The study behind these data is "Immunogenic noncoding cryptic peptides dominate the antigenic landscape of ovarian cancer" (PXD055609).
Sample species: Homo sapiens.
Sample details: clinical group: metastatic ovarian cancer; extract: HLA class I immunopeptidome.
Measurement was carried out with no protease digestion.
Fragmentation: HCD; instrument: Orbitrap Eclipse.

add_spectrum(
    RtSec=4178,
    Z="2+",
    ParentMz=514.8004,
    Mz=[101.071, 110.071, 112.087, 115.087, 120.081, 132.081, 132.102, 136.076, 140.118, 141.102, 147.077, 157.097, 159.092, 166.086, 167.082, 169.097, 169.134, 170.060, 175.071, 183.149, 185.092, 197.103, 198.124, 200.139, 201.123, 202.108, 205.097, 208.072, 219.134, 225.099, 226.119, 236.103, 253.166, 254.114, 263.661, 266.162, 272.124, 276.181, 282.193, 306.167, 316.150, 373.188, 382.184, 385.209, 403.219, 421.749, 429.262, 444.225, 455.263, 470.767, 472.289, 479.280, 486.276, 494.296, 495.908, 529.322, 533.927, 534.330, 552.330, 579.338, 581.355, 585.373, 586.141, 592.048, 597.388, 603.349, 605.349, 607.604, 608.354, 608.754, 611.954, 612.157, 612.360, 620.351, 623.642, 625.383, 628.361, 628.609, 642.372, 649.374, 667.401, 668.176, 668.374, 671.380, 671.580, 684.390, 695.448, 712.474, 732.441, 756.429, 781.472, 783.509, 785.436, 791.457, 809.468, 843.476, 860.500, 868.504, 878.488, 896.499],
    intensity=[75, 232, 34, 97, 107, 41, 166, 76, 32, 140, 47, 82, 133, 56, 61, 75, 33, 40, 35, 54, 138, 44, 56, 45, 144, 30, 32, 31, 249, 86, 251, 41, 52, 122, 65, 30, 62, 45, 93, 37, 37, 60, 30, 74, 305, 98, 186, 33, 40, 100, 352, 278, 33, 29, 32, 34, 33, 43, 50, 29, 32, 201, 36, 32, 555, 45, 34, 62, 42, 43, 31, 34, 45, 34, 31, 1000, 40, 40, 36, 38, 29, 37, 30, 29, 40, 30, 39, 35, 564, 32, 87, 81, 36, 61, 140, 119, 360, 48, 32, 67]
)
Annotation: 132.102 y1 +L, 219.134 y2 +S, 472.289 y4 +PR, 585.373 y5 +L, 732.441 y6 +F, 860.500 y7 +Q, 479.280 y8^2+ +P, 169.097 b2 +AP, 444.225 b4 +QF, 201.123 y2-H2O, 455.263 y4-NH3, 843.476 y7-NH3, 421.749 y7-H2O^2+, 470.767 y8-NH3^2+, 141.102 a2, 373.188 int. PQF, 101.071 Imm-Q, 112.087 Imm-R-NH3, 120.081 Imm-F
Best candidate: APQFLPRSL (confident, 99%)
Calculated monoisotopic mass: 1027.5815 Da
Matched intensity: 34%
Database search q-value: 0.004
Organism: Homo sapiens